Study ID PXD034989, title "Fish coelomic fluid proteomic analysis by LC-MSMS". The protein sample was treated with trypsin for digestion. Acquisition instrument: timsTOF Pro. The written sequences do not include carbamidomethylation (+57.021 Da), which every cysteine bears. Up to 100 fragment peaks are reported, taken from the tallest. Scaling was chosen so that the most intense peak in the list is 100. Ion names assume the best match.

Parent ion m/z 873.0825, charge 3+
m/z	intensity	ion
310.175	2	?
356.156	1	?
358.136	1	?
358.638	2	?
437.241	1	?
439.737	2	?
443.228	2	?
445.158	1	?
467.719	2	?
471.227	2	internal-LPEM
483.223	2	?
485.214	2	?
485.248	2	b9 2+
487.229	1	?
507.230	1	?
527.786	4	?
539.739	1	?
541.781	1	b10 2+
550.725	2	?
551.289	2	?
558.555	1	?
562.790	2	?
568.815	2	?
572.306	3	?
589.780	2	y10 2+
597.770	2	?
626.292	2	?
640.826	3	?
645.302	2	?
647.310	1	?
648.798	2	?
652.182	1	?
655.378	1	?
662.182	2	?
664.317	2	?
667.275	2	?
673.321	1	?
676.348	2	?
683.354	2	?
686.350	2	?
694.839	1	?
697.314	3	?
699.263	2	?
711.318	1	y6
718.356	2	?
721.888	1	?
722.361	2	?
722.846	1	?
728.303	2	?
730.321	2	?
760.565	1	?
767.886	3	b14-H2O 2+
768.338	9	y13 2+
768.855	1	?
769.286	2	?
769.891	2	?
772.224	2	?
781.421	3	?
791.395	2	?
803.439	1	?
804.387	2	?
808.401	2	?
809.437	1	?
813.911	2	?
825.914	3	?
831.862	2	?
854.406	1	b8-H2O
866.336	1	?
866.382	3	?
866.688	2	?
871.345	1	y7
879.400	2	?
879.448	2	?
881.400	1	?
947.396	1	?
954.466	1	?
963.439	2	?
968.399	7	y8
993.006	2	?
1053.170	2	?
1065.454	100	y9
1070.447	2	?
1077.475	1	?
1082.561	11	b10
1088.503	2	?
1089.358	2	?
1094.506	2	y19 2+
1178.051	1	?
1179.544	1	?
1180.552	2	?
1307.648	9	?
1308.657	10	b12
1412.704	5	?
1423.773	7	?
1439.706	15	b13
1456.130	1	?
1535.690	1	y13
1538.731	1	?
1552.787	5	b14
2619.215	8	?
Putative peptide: TTVKPGQCPLPEMIPPCAASCFR [90%]
Chemical formula: C112H181N31O33S4 | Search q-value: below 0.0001 | Measured neutral mass: 2616.226 Da | Residues whose order the peaks leave open: T1-K4, P5-P9, P11-E12, A18-R23